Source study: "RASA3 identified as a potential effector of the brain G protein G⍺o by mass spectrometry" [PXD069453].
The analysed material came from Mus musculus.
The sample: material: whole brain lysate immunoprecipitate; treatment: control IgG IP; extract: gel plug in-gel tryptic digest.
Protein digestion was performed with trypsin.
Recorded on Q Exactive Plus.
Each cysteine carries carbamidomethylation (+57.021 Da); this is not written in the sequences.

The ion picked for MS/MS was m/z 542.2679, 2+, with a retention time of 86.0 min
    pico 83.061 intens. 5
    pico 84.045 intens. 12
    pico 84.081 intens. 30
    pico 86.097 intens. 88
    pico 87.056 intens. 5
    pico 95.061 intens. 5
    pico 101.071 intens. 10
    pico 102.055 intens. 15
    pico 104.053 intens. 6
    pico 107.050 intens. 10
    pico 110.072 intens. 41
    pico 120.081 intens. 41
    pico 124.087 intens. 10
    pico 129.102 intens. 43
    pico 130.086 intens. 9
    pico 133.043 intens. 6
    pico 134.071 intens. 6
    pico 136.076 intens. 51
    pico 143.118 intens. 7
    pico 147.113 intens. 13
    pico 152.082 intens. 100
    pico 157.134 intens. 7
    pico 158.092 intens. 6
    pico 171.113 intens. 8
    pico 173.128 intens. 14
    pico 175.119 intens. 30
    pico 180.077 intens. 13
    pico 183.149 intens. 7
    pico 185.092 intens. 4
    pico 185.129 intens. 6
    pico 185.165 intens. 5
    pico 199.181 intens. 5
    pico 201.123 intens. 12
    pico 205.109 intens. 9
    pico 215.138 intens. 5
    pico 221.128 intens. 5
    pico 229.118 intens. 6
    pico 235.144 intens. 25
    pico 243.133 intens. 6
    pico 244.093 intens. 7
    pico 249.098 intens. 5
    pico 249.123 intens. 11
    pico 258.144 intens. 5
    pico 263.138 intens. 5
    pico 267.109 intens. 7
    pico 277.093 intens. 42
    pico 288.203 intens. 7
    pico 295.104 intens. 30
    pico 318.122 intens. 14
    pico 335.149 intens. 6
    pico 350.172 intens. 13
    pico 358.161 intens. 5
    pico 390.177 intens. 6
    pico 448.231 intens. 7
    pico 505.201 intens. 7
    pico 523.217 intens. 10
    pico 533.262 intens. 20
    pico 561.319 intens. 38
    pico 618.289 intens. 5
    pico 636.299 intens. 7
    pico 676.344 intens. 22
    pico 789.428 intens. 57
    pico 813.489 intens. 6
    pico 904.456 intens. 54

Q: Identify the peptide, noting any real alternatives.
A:
* [Acetyl]-HDLDLICR (0.90)

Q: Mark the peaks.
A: 175.119 = y1; 335.149 = y2; 448.231 = y3; 561.319 = y4; 676.344 = y5; 789.428 = y6; 904.456 = y7; 180.077 = b1; 295.104 = b2; 523.217 = b4; 636.299 = b5; 158.092 = y1-NH3; 318.122 = y2-NH3; 277.093 = b2-H2O; 390.177 = b3-H2O; 505.201 = b4-H2O; 618.289 = b5-H2O; 152.082 = a1; 267.109 = a2; 533.262 = p-H2O²⁺; 201.123 = internal-DL-CO; 229.118 = internal-DL; 86.097 = immonium L/I; 110.072 = immonium H; 133.043 = immonium C(cam)

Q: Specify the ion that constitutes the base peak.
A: Peak at m/z 152.082, assigned a1: the first residue (H), charge 1+, minus CO.

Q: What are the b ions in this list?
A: b1, b2, b4 and b5.